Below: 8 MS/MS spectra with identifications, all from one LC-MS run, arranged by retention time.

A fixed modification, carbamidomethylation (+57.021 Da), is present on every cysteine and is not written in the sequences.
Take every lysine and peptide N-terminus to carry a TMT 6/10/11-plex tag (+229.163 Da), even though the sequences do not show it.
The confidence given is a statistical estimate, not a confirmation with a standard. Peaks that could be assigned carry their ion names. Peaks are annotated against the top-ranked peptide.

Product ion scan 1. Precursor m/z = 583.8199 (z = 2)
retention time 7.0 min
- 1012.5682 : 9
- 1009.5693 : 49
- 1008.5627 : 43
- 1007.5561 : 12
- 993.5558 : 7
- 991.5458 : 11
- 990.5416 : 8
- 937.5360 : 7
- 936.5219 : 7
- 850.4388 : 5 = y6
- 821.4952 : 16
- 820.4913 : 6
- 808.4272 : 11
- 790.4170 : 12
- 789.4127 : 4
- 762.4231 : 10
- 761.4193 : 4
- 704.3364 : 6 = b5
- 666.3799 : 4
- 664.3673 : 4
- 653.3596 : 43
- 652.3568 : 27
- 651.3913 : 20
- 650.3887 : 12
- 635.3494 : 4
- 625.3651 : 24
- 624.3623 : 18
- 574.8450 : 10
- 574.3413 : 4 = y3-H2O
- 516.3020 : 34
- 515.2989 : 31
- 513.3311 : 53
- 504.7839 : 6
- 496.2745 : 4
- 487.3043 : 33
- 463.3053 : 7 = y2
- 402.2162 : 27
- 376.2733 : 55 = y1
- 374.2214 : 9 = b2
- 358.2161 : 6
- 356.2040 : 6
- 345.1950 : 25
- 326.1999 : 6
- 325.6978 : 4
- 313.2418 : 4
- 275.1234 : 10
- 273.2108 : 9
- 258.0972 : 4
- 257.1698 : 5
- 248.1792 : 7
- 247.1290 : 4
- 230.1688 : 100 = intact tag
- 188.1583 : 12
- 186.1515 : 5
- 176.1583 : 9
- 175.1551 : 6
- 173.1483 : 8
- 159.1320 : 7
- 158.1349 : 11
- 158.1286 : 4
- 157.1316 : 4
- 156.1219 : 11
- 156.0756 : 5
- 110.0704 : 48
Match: SGNSESK, 0.90
Precursor mass error: -7.9 ppm

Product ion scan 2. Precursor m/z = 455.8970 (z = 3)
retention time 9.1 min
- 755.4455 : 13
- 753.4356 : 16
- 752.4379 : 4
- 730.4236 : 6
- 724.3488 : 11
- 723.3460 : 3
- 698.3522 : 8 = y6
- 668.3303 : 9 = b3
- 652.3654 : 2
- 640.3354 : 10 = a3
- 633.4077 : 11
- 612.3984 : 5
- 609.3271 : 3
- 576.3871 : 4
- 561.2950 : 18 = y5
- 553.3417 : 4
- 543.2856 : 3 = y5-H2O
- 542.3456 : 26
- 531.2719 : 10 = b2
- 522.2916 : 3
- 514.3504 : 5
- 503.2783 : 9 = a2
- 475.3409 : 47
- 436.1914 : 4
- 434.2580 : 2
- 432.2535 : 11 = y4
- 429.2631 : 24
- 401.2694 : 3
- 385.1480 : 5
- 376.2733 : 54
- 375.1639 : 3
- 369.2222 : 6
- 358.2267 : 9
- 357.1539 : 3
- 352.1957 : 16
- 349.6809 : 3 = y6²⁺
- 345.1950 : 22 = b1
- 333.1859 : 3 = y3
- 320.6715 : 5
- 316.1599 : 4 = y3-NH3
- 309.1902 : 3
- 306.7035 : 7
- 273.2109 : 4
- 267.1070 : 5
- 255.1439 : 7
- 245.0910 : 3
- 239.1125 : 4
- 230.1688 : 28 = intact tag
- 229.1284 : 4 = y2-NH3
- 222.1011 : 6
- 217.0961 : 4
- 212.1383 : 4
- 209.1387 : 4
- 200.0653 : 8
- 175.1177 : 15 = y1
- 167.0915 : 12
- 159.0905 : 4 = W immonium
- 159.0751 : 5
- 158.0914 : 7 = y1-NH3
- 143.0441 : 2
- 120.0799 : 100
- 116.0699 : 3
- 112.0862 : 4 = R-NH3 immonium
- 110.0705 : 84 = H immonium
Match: DWHHEVSAR, 0.99
Precursor mass error: -7.1 ppm

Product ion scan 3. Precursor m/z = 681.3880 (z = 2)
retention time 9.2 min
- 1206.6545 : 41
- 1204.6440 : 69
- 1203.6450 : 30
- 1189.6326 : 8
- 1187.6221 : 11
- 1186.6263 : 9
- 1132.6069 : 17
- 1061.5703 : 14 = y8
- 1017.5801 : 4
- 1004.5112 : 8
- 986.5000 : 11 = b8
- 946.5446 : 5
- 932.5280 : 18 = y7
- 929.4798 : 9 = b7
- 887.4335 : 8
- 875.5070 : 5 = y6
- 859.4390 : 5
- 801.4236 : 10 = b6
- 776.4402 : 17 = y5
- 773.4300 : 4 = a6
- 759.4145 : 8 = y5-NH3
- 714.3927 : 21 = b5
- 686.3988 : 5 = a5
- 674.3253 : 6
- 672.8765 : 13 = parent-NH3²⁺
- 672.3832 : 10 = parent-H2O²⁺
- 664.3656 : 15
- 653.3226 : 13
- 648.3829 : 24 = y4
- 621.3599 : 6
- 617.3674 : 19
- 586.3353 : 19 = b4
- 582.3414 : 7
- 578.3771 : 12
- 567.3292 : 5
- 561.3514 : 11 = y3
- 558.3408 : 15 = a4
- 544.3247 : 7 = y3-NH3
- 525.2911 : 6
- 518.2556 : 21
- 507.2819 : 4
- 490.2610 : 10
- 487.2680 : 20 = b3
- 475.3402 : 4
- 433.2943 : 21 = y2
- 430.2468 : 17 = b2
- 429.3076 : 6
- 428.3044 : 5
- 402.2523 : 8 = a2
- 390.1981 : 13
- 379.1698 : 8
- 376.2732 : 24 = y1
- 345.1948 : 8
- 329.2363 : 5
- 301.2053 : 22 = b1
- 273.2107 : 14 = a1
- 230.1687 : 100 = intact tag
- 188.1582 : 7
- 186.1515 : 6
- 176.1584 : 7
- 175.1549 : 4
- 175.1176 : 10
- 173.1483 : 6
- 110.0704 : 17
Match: AEGVQSQGK, 0.99
Precursor mass error: -7.5 ppm

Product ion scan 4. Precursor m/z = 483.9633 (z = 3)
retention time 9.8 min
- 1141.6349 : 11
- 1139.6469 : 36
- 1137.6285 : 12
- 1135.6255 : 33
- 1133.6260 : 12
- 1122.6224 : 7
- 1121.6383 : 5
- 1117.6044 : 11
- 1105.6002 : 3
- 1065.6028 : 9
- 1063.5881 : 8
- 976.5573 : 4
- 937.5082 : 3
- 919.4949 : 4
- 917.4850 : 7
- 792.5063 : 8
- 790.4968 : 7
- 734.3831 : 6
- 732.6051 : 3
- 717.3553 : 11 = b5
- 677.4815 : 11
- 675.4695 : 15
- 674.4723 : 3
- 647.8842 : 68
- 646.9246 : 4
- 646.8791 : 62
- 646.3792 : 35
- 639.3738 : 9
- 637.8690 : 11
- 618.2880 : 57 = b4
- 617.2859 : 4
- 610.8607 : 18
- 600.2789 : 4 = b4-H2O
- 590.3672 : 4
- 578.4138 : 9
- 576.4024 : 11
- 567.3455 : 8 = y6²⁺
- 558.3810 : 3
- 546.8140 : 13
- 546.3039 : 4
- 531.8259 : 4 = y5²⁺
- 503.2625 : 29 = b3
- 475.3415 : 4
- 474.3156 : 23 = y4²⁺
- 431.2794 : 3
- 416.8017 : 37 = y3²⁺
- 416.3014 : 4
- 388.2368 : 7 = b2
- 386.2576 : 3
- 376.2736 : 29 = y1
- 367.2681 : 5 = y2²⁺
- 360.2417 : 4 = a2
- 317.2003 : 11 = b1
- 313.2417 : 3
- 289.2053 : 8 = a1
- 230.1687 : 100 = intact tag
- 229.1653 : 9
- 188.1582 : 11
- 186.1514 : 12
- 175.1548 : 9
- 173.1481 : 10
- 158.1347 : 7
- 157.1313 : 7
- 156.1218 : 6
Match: SADDVKK, 0.99
Precursor mass error: -8.7 ppm

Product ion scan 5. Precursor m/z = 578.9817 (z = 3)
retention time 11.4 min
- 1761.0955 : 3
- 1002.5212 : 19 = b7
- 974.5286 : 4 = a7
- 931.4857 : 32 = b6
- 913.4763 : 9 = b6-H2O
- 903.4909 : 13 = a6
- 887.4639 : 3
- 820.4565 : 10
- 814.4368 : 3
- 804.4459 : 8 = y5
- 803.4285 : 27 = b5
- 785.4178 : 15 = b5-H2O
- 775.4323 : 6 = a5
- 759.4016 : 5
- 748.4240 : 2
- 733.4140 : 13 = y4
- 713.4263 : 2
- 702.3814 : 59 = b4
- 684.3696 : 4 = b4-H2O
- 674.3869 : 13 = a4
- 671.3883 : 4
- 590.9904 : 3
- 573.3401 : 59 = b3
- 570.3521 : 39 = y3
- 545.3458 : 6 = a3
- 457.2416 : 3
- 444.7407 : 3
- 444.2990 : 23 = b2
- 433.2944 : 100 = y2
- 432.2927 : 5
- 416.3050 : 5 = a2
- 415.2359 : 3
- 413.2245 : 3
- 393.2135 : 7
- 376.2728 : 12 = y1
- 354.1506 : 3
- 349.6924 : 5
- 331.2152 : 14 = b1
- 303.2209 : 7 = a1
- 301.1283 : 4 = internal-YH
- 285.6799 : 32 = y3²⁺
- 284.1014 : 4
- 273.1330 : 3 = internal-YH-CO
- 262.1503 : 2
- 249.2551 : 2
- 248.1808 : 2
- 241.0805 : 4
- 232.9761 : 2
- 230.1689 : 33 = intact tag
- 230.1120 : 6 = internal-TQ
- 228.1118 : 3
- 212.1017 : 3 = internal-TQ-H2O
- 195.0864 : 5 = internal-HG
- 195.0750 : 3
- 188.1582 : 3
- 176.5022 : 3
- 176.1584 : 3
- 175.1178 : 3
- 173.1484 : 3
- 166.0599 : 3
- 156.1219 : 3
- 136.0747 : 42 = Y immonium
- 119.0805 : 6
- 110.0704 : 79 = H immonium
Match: TLEETQAYHGK, 0.99
Precursor mass error: -7.0 ppm

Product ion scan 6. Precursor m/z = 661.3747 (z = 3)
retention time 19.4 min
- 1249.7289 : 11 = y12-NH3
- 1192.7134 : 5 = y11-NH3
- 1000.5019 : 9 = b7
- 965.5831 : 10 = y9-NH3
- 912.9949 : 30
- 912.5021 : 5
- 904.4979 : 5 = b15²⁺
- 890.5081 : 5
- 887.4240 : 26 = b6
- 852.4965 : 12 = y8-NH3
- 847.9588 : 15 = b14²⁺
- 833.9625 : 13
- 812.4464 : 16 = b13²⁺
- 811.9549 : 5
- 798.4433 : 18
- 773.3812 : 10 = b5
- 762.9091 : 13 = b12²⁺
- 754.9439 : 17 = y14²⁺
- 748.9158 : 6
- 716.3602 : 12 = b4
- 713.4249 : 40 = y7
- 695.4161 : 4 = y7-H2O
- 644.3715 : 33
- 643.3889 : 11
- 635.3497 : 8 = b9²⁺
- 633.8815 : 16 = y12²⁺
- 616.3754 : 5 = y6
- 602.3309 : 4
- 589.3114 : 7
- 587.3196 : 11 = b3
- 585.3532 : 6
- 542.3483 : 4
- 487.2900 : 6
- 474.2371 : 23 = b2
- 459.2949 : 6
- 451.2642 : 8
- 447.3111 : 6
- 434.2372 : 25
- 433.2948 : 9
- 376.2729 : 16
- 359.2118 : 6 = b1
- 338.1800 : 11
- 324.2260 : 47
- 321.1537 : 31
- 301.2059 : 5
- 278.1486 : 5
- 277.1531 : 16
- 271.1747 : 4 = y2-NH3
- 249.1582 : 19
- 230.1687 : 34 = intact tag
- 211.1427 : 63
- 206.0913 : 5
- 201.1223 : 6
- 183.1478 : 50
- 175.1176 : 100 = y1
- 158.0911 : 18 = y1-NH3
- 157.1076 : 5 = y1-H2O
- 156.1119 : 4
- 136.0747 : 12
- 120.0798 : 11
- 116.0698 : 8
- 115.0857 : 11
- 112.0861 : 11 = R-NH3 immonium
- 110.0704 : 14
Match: EDIEGNLLRPTGVALR, 0.99
Precursor mass error: -6.9 ppm

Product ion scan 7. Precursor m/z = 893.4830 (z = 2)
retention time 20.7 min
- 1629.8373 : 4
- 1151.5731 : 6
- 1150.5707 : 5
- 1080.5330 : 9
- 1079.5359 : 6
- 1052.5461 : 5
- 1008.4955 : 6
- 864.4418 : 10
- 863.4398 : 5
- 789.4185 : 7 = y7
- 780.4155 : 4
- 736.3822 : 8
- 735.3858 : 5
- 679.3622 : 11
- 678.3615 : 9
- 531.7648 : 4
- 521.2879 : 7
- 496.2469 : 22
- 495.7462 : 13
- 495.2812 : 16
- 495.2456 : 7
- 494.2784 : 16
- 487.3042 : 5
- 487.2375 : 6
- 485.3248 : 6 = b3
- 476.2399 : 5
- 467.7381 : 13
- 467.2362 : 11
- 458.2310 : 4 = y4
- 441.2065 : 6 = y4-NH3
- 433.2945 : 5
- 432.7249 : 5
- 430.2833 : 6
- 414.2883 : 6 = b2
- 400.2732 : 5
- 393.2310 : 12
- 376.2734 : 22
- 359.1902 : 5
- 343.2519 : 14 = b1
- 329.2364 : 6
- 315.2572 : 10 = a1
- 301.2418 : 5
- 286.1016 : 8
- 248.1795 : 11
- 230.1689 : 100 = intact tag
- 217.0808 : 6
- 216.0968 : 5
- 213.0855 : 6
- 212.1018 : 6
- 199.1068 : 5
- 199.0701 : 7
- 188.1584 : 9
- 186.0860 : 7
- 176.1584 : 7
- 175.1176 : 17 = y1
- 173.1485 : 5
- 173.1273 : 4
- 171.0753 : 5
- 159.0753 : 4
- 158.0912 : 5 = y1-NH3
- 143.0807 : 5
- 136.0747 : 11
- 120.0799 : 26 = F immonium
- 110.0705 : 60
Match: IAAVSNPDIAFPGER, 0.90
Precursor mass error: -6.1 ppm

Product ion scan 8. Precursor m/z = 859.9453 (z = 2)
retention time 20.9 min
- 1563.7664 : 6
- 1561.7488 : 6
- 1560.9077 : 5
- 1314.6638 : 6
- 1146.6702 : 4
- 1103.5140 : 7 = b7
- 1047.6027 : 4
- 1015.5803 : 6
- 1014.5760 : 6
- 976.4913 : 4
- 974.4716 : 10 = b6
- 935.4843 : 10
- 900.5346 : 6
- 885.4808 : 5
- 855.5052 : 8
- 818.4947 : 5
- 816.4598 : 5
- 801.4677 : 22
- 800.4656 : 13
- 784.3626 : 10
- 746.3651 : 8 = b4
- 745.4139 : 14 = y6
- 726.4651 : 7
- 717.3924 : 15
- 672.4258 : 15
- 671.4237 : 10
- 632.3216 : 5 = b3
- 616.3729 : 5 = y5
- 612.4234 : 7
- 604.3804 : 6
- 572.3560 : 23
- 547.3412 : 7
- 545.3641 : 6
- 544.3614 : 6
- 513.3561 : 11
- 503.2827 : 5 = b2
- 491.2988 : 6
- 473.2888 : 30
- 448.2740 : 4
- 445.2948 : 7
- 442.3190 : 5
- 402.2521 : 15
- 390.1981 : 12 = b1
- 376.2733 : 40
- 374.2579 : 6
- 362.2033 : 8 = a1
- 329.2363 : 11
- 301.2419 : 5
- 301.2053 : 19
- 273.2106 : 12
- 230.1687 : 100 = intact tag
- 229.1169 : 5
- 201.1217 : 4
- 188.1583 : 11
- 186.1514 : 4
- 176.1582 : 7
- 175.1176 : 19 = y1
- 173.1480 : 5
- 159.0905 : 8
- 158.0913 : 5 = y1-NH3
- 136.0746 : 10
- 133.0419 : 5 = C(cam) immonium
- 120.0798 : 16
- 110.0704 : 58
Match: CIENLDELQSLR, 0.90
Precursor mass error: -6.5 ppm

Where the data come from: The sample was digested using trypsin. The fragmentation method was HCD.